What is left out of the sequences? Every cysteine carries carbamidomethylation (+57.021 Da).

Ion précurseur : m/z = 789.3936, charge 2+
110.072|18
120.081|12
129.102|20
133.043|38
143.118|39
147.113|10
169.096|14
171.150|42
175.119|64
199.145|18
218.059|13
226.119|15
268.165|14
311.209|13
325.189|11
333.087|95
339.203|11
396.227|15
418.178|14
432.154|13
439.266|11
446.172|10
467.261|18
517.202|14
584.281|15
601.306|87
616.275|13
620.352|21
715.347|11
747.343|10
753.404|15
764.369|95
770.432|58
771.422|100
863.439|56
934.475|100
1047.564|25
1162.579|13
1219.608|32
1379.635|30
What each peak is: 133.04: Imm-C(cam) | 171.15: a2 | 175.12: y1 | 199.15: b2 | 218.06: CG internal | 333.09: CGD internal | 432.15: VCGD internal | 446.17: CGDI internal | 584.28: y6-NH3 | 601.31: y6 | 715.35: b7 | 747.34: y7-NH3 | 764.37: y7 | 863.44: y8 | 934.48: y9 | 1047.56: y10 | 1162.58: y11 | 1219.61: y12 | 1379.64: y13
Candidates:
* VVCGDIAVYPSGNAR	99%
Mods: only the fixed ones
Molecular formula: C67H108N20O22S
Precursor mass error: +3.7 ppm
Share of listed intensity explained: 63%
Bonds covered: 9 of 14
From protein: Hydroxymethylglutaryl-CoA synthase, mitochondrial (HMGCS2, P54868)
Protein's organism: Homo sapiens
Precursor neutral mass: 1576.773 Da
Residues the ladder does not order: P10-A14

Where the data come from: Sample source (organism): Homo sapiens. The sample: material: liver tissue; method: LC-MS/MS, Q Exactive HF. The data were collected using HCD fragmentation.